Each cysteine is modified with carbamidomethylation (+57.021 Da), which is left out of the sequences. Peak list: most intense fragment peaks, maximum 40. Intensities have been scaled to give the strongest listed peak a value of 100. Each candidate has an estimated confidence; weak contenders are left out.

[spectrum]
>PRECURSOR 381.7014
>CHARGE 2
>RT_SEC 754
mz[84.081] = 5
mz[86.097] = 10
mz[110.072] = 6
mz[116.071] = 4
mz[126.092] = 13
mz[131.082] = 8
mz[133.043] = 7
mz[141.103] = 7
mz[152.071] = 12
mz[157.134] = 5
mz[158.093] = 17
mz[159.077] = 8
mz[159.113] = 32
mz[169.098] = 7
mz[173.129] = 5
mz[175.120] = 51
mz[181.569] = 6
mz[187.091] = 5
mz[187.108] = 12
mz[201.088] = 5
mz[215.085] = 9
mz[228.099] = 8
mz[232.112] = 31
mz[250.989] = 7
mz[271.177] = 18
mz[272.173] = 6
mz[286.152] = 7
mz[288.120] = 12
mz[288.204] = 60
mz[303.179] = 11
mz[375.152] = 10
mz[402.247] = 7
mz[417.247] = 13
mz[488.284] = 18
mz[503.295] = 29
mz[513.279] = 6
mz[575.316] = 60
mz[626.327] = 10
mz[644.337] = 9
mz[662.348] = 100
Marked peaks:
  175.12 y1
  303.18 y3
  402.25 y4
  503.30 y5
  158.09 y1-NH3
  286.15 y3-NH3
  133.04 a1
  232.11 a2
Sequences that fit:
#1 CVTVGAR 0.99
Modifications: only the fixed ones; Theoretical neutral mass: 761.3854 Da; Precursor error: +3.7 ppm; Stretches of unproven order: C1-V2, G5-A6

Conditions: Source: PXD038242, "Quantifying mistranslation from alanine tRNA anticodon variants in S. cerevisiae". Sample source (organism): Saccharomyces cerevisiae. The sample: material: cells; medium: medium lacking leucine and uracil. Digestion protease: trypsin. Spectra were acquired by HCD fragmentation; the instrument was Orbitrap Eclipse.